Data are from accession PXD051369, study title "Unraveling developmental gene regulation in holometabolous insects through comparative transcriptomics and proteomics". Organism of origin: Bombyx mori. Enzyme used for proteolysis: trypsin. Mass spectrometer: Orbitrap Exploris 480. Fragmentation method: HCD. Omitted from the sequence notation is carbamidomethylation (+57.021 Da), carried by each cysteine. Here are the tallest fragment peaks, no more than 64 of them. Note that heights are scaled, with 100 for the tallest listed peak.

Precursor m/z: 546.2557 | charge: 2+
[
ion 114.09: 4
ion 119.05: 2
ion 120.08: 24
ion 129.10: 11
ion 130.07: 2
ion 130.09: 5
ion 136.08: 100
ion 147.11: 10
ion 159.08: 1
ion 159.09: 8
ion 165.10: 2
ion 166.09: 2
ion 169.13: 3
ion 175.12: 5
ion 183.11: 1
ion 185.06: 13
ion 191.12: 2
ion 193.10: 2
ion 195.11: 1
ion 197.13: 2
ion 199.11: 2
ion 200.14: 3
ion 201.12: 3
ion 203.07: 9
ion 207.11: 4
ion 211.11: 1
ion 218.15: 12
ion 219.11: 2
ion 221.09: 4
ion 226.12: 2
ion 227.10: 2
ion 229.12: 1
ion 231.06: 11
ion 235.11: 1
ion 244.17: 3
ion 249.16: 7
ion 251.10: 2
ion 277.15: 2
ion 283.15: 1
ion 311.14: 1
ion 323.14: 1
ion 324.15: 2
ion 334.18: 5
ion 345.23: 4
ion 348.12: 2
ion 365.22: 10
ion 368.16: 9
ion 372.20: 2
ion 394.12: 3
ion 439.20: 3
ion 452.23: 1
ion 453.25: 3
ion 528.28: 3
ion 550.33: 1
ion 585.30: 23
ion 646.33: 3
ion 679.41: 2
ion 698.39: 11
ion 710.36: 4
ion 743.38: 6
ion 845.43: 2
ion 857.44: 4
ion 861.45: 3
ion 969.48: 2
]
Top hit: DDYIGYFAK [99%]
Modified residues: none; Molecular formula: C52H70N10O16; Precursor error: -0.3 ppm; Explained intensity: 73%; Bond coverage: 7 of 8; Precursor neutral mass: 1090.497 Da
Marked peaks: 136.08 -> Imm-Y | 120.08 -> Imm-F | 585.30 -> y5 | 218.15 -> y2 | 129.10 -> y1-H2O | 231.06 -> b2 | 698.39 -> y6 | 365.22 -> y3 | 147.11 -> y1 | 368.16 -> int. GYF | 203.07 -> a2 | 249.16 -> int. YI-CO | 334.18 -> int. YIG | 130.09 -> y1-NH3 | 221.09 -> int. GY | 394.12 -> b3 | 439.20 -> int. GYFA | 528.28 -> y4 | 861.45 -> y7 | 200.14 -> y2-H2O | 201.12 -> y2-NH3 | 193.10 -> int. GY-CO | 191.12 -> int. FA-CO | 277.15 -> int. YI | 219.11 -> int. FA | 311.14 -> int. YF | 283.15 -> int. YF-CO
Probable co-eluting peptide: FKAPQPPEPWDGIR, 3+, precursor 546.62. Ions: 175.12 -> y1 | 345.23 -> y3 | 646.33 -> y5 | 743.38 -> y6 | 969.48 -> y8